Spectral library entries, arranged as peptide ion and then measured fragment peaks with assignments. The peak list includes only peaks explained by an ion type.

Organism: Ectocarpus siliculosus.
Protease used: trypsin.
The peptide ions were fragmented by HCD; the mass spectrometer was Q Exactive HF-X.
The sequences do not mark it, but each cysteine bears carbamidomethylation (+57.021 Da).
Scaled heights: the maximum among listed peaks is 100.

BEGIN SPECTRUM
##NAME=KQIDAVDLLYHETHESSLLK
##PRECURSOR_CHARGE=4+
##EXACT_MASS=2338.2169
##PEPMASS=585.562
(239.148 11) (b2-H2O)
(240.134 23) (b2-NH3)
(260.197 29) (y2)
(342.205 12) (internal-DLL)
(370.245 15) (b3)
(485.270 43) (b4)
(539.285 12) (b5-NH3)
(547.347 25) (y5)
(556.310 81) (b5)
(581.798 14) (y10-H2O(2+))
(590.801 81) (y10(2+))
(672.333 82) (y11(2+))
(676.388 25) (y6)
(728.876 46) (y12(2+))
(770.403 100) (b7)
(785.416 31) (y13(2+))
(813.441 14) (y7)
(842.931 44) (y14(2+))
(883.488 37) (b8)
(892.463 14) (y15(2+))
(914.497 31) (y8)
(985.495 15) (y17(2+))
(1043.539 40) (y9)
(1180.593 17) (y10)
(1343.667 13) (y11)
END SPECTRUM
Conf.: 0.99